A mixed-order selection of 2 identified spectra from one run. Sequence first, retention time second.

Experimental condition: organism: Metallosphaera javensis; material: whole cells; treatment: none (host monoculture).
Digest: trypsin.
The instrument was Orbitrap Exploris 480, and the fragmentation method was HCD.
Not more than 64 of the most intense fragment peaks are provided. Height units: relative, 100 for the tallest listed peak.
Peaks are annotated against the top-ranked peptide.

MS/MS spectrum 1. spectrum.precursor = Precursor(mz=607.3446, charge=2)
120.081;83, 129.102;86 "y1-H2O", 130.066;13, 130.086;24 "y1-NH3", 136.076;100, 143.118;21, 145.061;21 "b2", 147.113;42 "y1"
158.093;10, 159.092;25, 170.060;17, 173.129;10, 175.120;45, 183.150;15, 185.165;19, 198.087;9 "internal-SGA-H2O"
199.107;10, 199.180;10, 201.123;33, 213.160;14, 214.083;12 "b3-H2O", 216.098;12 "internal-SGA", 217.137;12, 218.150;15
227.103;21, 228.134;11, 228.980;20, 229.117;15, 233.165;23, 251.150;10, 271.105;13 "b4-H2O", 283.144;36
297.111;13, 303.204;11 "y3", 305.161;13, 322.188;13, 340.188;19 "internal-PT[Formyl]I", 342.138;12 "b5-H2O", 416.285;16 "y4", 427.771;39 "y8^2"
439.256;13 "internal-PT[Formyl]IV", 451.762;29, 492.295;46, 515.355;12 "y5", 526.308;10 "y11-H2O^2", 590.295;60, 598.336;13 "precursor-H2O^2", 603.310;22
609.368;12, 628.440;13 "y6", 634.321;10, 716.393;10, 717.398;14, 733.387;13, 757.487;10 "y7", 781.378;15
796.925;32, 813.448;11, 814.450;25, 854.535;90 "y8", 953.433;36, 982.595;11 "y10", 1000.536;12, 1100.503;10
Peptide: GSSGAPT[Formyl]IVLGVK
Confidence: 90%
Elution time: 43.7 minutes

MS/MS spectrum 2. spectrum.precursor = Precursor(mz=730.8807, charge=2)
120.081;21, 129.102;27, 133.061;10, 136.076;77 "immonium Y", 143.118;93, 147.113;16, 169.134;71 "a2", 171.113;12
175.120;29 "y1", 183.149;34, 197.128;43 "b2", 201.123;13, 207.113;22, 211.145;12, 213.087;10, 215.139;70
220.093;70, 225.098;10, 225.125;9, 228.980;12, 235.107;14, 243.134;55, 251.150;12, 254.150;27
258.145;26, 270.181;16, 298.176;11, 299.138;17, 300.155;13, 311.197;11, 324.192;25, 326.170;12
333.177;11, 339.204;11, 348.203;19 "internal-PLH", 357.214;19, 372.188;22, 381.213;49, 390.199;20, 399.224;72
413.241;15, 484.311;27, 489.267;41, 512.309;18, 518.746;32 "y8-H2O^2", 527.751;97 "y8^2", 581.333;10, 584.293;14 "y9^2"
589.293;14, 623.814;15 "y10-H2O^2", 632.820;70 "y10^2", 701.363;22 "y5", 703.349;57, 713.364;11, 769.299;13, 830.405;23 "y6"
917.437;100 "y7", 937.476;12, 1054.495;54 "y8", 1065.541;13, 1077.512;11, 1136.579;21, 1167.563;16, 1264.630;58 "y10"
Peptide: PVPLHSESIYYR
Confidence: 99%
Elution time: 41.6 minutes